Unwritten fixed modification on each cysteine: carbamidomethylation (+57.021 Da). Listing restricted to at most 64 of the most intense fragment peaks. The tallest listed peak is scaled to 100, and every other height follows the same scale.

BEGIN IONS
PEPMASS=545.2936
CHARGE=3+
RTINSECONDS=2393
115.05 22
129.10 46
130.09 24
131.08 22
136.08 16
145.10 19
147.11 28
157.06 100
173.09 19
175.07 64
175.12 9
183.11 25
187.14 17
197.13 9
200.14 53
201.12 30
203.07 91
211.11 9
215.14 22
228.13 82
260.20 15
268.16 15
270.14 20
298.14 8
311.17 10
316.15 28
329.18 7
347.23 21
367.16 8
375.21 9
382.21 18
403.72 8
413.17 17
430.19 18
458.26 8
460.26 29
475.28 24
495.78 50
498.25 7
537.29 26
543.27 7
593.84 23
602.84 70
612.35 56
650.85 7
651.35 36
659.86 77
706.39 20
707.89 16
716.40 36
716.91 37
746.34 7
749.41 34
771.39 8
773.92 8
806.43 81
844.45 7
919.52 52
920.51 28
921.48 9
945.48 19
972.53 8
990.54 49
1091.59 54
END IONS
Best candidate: SDLNLTALGHHQSLK (confidence 0.99)
Calculated monoisotopic mass: 1632.8584 Da; Precursor mass error: +0.4 ppm; Cleavages seen: 14 of 14; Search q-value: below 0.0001; Source protein: CH-like domain-containing protein (100123853, A0A7M7G9Z5); Protein's organism: Nasonia vitripennis; Order taken from the database: none
Peak labels:
mz,ion
129.10,y1-H2O+
130.09,y1-NH3+
145.10,int. TA-CO
147.11,y1+
173.09,int. TA
175.07,a2+
183.11,int. SL-H2O
187.14,int. LT-CO
197.13,int. LT-H2O
200.14,int. LN-CO
201.12,int. SL
203.07,b2+
215.14,int. LT
228.13,int. LN
260.20,y2+
298.14,b3-H2O+
311.17,int. NLT-H2O
316.15,b3+
329.18,int. NLT
347.23,y3+
375.21,y6++
403.72,y7++
413.17,b4-NH3+
430.19,b4+
458.26,y4-NH3+
460.26,y8++
475.28,y4+
495.78,y9++
537.29,y10-H2O++
543.27,b5+
593.84,y11-H2O++
602.84,y11++
612.35,y5+
650.85,y12-H2O++
651.35,y12-NH3++
659.86,y12++
707.89,y13-NH3++
716.40,y13++
716.91,y13++ M+1
749.41,y6+
773.92,y14++
806.43,y7+
919.52,y8+
972.53,y9-H2O+
990.54,y9+
1091.59,y10+

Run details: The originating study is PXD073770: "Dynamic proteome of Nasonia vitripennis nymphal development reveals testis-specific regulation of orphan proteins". Material from Nasonia vitripennis was analysed. Enzyme used for proteolysis: trypsin. Instrument for these spectra: Q Exactive HF.